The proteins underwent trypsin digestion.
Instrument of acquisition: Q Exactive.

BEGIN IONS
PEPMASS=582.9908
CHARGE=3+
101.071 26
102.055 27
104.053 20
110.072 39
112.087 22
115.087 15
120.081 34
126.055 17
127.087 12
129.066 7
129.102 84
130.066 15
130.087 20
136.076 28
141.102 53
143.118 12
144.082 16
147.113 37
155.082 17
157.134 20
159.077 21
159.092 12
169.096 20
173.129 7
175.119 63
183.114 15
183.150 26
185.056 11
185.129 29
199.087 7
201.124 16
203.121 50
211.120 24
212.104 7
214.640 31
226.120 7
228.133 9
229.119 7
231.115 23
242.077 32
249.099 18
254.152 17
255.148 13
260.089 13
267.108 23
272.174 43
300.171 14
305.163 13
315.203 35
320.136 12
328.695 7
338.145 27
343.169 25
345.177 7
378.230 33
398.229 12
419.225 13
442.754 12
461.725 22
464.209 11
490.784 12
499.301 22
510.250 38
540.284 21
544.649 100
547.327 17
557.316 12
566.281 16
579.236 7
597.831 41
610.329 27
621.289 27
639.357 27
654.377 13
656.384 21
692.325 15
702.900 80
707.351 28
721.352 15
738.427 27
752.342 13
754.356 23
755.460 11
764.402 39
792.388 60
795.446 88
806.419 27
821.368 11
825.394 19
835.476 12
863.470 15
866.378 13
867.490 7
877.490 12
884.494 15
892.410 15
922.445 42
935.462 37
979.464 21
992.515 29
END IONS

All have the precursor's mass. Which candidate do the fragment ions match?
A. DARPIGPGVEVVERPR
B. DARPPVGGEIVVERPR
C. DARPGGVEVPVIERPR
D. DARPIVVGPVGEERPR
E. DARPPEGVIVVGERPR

DARPIGPGVEVVERPR, labeled A.

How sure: very strong
Peaks accounted for:
E immonium 102.055
R-NH3 immonium 112.087
a2 159.077
y1 175.119
b4-NH3++ 212.104
y3++ 214.640
PGV internal 254.152
y2-NH3 255.148
y2 272.174
y5++ 328.695
b3 343.169
y6++ 378.230
y7++ 442.754
y4-NH3 540.284
y15+++ 544.649
y4 557.316
y11++ 597.831
b6 610.329
y5-NH3 639.357
y12++ 654.377
y5 656.384
y13++ 702.900
y6-NH3 738.427
y6 755.460
b8 764.402
a9 835.476
b9 863.470
y7 884.494
b10 992.515